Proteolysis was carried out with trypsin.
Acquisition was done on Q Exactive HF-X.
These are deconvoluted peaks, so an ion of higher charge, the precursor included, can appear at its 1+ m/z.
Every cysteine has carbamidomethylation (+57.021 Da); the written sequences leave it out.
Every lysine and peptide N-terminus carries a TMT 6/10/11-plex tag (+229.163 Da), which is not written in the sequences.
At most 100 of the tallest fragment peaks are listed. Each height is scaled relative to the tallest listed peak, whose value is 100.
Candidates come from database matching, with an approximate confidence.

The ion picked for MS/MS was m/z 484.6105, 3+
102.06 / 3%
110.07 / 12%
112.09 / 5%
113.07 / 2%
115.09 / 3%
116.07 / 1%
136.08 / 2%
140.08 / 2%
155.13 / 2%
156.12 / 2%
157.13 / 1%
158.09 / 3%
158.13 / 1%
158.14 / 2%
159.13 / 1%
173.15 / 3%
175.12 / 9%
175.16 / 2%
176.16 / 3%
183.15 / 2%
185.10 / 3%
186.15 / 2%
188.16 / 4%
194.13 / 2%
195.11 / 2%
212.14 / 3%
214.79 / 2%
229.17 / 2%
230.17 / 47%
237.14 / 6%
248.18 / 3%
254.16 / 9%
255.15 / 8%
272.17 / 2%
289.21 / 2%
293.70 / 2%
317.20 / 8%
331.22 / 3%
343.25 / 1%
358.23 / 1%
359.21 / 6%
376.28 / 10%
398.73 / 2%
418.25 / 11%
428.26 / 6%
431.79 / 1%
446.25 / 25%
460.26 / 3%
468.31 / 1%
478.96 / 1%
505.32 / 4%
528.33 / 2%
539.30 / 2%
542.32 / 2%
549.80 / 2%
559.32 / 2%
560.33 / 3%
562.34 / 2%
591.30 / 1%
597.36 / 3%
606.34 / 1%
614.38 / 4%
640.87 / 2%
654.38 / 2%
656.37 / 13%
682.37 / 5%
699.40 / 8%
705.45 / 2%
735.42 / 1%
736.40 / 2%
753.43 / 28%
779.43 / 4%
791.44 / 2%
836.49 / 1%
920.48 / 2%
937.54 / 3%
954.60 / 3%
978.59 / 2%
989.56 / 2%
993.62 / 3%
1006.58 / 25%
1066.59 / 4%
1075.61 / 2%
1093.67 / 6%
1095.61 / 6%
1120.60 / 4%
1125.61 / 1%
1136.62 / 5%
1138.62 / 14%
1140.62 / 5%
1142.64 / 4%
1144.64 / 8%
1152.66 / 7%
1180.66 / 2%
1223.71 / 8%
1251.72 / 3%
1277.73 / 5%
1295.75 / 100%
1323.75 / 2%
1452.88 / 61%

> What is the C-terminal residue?
Arginine, symbol R.

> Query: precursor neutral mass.
1450.810 Da = 3 × (m/z − 1.00728).

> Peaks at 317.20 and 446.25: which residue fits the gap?
A residue mass of 129.04, that of glutamate (E), matches the observed gap of 129.05.

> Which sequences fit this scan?
SEPRPPISSPR, probability 99%

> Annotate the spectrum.
* 175.12 = y1
* 272.17 = y2
* 559.32 = y5
* 656.37 = y6
* 753.43 = y7
* 317.20 = b1
* 446.25 = b2
* 699.40 = b4
* 398.73 = b5++
* 1006.58 = b7
* 1180.66 = b9
* 158.09 = y1-NH3
* 254.16 = y2-H2O
* 255.15 = y2-NH3
* 735.42 = y7-H2O
* 736.40 = y7-NH3
* 682.37 = b4-NH3
* 779.43 = b5-NH3
* 989.56 = b7-NH3
* 1075.61 = b8-H2O
* 289.21 = a1
* 418.25 = a2
* 978.59 = a7
* 1152.66 = a9
* 102.06 = immonium E
* 112.09 = immonium R-NH3
* 230.17 = tag ion

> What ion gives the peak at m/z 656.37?
At m/z 656.37: y6, corresponding to the last 6 residues (PISSPR), charge 1+.